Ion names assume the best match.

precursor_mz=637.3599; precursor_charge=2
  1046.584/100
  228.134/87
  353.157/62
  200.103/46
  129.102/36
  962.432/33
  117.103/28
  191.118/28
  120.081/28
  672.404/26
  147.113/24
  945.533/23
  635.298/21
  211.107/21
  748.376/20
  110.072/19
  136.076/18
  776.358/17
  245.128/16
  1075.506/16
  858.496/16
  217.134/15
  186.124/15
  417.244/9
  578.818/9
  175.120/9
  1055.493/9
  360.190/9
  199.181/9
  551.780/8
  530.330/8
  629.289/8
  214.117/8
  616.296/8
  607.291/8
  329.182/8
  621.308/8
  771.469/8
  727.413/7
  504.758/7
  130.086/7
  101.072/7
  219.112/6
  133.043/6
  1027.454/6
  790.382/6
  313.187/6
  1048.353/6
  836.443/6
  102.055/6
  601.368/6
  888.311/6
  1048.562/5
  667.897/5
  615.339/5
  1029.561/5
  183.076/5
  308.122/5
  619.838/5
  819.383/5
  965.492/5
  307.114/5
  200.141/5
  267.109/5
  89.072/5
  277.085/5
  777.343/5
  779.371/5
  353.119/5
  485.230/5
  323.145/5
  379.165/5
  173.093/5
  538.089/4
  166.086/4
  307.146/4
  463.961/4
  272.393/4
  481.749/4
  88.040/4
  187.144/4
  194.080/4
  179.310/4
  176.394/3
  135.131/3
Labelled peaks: 147.113: y1 +K | 417.244: y4 +GNV | 530.330: y5 +L | 601.368: y6 +A | 672.404: y7 +A | 771.469: y8 +V | 858.496: y9 +S | 945.533: y10 +S | 1046.584: y11 +T | 228.134: b2 +VQ | 329.182: b3 +T | 129.102: y1-H2O | 130.086: y1-NH3 | 1029.561: y11-NH3 | 578.818: y12-H2O^2+ | 211.107: b2-NH3 | 485.230: b5-H2O | 200.141: a2 | 313.187: int(AALG) | 101.072: imm(Q)
Top hit: VQTSSVAALGNVK (prob. 99%)
Modified residues: none
Chemical formula: C54H96N16O19
Intensity explained: 39%
Bonds covered: 9 of 12
Organism: Homo sapiens
Measured neutral mass: 1272.705 Da
Order taken from the database: V1-Q2, G10-V12

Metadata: The sample was prepared from Homo sapiens. Sample conditions: strain: U2OS; extract: His10-SUMO-2 conjugate purification (denaturing). Proteins were subjected to digestion with trypsin. The fragmentation method was HCD.